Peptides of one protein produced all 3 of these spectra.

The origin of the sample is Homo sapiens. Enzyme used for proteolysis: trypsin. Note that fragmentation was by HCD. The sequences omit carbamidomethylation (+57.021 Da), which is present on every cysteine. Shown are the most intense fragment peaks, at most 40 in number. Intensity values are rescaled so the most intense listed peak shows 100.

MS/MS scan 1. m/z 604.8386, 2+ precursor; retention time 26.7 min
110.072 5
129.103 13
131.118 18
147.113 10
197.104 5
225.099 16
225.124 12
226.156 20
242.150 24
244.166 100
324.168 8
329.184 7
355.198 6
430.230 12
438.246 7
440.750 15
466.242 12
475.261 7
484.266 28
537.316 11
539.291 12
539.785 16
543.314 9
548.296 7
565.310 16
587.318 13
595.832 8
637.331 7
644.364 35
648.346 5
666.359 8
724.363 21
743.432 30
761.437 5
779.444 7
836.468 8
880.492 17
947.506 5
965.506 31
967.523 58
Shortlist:
1. LQSHVTLGEPK - 99%
Labelled peaks: y2 = 244.166; y9 = 967.523; y6 = 644.364; b9 = 965.506; y7 = 743.432; y9(2+) = 484.266; b2 = 242.150; y2-18 = 226.156; y8 = 880.492; b5 = 565.310; y10-17(2+) = 539.785; SH internal = 225.099; y8(2+) = 440.750; y1-18 = 129.103; y10-18(2+) = 539.291; b4 = 466.242; y4 = 430.230; b2-17 = 225.124; a5 = 537.316; y1 = 147.113; y5 = 543.314; precursor-18(2+) = 595.832; b8 = 836.468; SHV internal = 324.168; b6 = 666.359; a4 = 438.246; b7 = 779.444; y9-18(2+) = 475.261; y10(2+) = 548.296; b3 = 329.184; y3-18 = 355.198; b7-18 = 761.437; b6-18 = 648.346; b9-18 = 947.506; SH-28 internal = 197.104; imm(H) = 110.072

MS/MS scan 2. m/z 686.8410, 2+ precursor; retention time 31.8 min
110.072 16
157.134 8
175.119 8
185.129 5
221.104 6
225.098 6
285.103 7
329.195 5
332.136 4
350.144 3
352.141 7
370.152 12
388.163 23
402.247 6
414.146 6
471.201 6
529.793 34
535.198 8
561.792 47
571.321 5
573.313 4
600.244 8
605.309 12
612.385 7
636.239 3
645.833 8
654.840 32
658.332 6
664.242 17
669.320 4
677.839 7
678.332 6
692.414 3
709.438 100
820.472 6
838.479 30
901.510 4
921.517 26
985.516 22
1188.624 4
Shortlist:
1. YSHM(ox)EPPLGGLR - 99%
Labelled peaks: y7 = 709.438; y10(2+) = 561.792; y10-64(2+) = 529.793; precursor-64(2+) = 654.840; y8 = 838.479; y9-64 = 921.517; b3 = 388.163; y9 = 985.516; b5 = 664.242; imm(H) = 110.072; y11(2+) = 605.309; b3-18 = 370.152; y1 = 175.119; b4 = 535.198; b5-64 = 600.244; HM(ox) internal = 285.103; precursor-18(2+) = 677.839; y6 = 612.385; HM(ox)E internal = 414.146; SH internal = 225.098; y4 = 402.247; y8-18 = 820.472; b4-64 = 471.201; precursor-17(2+) = 678.332; y7-17 = 692.414

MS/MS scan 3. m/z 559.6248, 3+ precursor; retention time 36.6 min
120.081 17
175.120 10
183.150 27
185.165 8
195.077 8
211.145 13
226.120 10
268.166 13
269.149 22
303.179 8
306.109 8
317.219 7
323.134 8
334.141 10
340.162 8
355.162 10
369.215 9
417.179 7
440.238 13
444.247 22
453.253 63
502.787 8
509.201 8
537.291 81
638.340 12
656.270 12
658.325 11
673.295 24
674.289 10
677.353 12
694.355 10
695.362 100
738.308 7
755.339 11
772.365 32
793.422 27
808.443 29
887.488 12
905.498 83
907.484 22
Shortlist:
1. NPQEGFVPLGTPHQR - 99%
Labelled peaks: y6 = 695.362; y8 = 905.498; y4 = 537.291; y8(2+) = 453.253; b7 = 772.365; y7 = 808.443; PL-28 internal = 183.150; b6 = 673.295; y8-18(2+) = 444.247; y4(2+) = 269.149; imm(F) = 120.081; y3 = 440.238; PL internal = 211.145; PLG internal = 268.166; b6-17 = 656.270; y6-18 = 677.353; y5 = 638.340; y8-18 = 887.488; PQEGFV internal = 658.325; b7-17 = 755.339; PQ internal = 226.120; PQE internal = 355.162; EGF internal = 334.141; y1 = 175.120; PLGT internal = 369.215; y9(2+) = 502.787; y2 = 303.179; b2-17 = 195.077; b3 = 340.162; b5-17 = 509.201; b3-17 = 323.134

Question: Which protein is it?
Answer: Stabilizer of axonemal microtubules 5 (SAXO5, Q8NA69).

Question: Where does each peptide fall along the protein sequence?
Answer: LQSHVTLGEPK (352-362), YSHMEPPLGGLR (434-445), NPQEGFVPLGTPHQR (469-483).

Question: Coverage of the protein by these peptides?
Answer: Coverage 8% (38/505 residues).